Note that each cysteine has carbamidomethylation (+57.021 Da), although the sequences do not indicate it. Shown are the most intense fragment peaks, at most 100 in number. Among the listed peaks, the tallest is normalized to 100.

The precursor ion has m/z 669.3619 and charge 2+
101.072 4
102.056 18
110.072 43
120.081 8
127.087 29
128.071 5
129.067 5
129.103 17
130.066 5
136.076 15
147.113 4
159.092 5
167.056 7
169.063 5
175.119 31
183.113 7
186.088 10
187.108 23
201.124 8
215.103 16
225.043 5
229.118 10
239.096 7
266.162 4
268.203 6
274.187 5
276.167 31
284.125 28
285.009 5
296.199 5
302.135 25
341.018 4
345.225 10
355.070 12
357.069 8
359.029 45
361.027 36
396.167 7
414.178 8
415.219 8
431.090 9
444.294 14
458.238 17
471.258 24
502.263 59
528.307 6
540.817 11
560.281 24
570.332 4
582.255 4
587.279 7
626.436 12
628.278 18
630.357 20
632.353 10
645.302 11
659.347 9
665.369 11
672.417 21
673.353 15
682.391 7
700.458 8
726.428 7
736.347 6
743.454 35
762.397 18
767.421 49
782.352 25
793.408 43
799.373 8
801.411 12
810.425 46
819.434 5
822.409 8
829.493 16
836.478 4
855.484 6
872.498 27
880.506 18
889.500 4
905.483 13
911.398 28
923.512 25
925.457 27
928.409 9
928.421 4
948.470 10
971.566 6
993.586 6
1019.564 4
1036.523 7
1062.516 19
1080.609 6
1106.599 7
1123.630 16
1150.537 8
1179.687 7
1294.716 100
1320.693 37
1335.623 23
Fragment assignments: 175.119 y1; 276.167 y2; 502.263 y4; 810.425 y6; 923.512 y7; 1123.630 y9; 215.103 b2; 302.135 b3; 415.219 b4; 528.307 b5; 665.369 b6; 1019.564 y8-NH3; 1106.599 y9-NH3; 284.125 b3-H2O; 819.434 b7-NH3; 187.108 a2; 102.056 imm. E; 110.072 imm. H
Suggested sequence: DVSLLHK[+43.0058]PETR (confidence 90%)
Mods: carbamylation on K7; Matched intensity: 26%; Bonds covered: 8 of 10; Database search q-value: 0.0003; Precursor neutral mass: 1336.709 Da; Order not fixed by the main ion series: D1-V2, P8-E9

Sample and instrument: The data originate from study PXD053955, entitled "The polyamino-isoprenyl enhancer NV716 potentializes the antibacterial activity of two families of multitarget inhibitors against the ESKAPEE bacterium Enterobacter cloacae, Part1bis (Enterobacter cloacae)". The sample was obtained from Enterobacter cloacae. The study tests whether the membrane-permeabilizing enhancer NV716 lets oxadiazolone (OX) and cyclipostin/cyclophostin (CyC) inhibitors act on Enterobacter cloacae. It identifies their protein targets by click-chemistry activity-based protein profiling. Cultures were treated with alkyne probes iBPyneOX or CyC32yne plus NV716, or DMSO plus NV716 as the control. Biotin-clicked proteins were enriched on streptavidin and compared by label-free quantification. Conditions of this sample: strain: ATCC 23355; material: cell lysate; extract: streptavidin enrichment of click-labelled proteins. Digestion was done with trypsin. Spectra from Q Exactive Plus. Where isotope peaks gave a fragment's charge, it was converted to its singly charged m/z.